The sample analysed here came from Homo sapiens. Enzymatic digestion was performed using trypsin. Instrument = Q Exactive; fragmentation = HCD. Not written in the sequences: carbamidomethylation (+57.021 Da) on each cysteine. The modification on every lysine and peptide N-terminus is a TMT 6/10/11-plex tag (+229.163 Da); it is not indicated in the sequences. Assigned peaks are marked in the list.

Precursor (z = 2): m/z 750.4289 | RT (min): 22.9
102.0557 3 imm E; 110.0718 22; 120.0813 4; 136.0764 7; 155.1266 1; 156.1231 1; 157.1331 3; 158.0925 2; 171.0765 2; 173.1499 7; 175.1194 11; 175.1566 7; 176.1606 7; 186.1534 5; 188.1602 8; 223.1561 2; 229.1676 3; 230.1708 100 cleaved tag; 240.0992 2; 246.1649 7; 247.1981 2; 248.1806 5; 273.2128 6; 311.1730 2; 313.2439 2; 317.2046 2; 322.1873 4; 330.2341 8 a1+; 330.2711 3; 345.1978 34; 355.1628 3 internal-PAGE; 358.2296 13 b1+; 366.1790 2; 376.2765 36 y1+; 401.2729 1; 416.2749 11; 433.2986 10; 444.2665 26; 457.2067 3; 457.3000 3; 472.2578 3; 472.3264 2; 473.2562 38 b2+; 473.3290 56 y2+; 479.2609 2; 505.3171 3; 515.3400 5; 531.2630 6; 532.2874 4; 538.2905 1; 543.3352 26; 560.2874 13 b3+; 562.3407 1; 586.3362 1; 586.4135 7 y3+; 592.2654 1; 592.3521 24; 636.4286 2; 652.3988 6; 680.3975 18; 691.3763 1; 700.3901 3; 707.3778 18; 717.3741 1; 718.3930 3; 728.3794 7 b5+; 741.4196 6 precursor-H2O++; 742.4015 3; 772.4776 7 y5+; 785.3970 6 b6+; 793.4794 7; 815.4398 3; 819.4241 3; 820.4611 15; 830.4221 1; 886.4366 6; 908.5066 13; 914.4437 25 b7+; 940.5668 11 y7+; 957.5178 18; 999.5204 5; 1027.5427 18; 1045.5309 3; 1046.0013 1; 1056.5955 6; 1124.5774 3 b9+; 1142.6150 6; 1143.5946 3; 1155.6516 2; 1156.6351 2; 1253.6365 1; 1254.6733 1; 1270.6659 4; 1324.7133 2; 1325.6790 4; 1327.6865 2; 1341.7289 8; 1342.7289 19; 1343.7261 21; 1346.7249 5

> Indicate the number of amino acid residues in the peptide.
The peptide is 10 residues long.

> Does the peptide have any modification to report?
No reportable modification.

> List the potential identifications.
  QDSPAGELPK, 0.98
Probably mixed in: DVVHLDSEK (2+), giving b2+ 444.2665, y2+ 505.3171, b3+ 543.3352, y3+ 592.3521, b4+ 680.3975, y4+ 707.3778, b5+ 793.4794, y5+ 820.4611, b6+ 908.5066, y6+ 957.5178, y7+ 1056.5955, y8+ 1155.6516